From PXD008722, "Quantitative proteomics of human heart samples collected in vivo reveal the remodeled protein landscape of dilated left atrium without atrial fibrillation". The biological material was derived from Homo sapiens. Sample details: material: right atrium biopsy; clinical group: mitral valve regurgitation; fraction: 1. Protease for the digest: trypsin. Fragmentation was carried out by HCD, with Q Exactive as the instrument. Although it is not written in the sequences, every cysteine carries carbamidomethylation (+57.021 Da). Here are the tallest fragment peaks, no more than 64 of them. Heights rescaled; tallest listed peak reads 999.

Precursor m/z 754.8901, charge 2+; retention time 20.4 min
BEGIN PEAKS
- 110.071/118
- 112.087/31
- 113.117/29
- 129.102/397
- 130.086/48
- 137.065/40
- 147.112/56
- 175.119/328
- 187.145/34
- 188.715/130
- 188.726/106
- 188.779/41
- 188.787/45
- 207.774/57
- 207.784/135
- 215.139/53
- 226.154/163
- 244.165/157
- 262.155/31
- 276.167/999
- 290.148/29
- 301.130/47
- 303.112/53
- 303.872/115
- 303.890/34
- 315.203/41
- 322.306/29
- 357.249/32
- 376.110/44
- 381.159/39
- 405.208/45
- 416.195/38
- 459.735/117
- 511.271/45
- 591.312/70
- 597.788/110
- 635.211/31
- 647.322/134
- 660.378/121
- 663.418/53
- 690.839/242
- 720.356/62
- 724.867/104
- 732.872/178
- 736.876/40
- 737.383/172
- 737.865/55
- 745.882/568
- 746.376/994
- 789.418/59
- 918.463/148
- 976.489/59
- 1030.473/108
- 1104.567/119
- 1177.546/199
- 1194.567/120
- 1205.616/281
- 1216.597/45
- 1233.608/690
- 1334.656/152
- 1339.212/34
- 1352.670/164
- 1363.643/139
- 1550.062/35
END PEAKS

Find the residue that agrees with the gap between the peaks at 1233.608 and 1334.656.
Between the peaks lies a gap of 101.048, matching threonine (T), for which the residue mass is 101.048.

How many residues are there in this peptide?
12 residues.

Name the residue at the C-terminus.
That is arginine (R).

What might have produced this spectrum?
KSVFEEEVRETR (near certain)

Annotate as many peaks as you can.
{"112.087": "Imm-R-NH3", "175.119": "y1", "276.167": "y2", "315.203": "b3", "405.208": "y3", "416.195": "b7-H2O²⁺", "459.735": "y7²⁺", "591.312": "b5", "597.788": "y9²⁺", "647.322": "y10²⁺", "660.378": "y5", "690.839": "y11²⁺", "720.356": "b6", "745.882": "p-H2O²⁺", "746.376": "p-NH3²⁺", "789.418": "y6", "918.463": "y7", "1030.473": "y8-NH3", "1104.567": "b9", "1177.546": "y9-NH3", "1194.567": "y9", "1205.616": "a10", "1233.608": "b10", "1334.656": "b11", "1363.643": "y11-NH3"}